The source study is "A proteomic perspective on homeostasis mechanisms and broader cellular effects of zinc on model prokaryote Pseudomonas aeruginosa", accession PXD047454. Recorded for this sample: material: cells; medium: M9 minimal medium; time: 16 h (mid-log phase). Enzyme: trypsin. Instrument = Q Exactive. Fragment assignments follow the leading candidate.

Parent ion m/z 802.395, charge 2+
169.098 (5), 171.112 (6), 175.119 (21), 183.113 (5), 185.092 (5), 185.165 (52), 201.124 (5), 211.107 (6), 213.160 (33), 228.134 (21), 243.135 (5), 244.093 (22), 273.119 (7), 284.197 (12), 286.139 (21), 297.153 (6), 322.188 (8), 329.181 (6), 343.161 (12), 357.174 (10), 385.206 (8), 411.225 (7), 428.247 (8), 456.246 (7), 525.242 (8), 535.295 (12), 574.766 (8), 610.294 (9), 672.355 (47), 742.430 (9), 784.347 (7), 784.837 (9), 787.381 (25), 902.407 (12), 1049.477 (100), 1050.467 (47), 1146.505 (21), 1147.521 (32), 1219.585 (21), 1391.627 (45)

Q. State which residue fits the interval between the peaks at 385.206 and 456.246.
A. The spacing of 71.040 matches alanine (A), whose residue mass is 71.037.

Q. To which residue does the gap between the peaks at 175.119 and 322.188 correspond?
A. The distance between the peaks is 147.069, which fits the residue mass of phenylalanine (F), 147.068.

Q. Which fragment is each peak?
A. {"y1": 175.119, "y2": 322.188, "y4": 535.295, "y5": 672.355, "y6": 787.381, "y7": 902.407, "y8": 1049.477, "y8++": 525.242, "y10": 1219.585, "y10++": 610.294, "y12": 1391.627, "b2": 213.160, "b4": 385.206, "b5": 456.246, "a2": 185.165, "a5": 428.247, "int. LG": 171.112, "int. GDA": 244.093, "int. LGD": 286.139, "int. GDAV": 343.161, "int. LGDA": 357.174}

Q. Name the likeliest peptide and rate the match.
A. VLGDAVFDDHNVFR [confident, 99%]

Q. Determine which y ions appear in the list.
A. y1, y2, y4, y5, y6, y7, y8, y10 and y12.

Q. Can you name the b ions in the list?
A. b2, b4 and b5.

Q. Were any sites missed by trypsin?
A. None.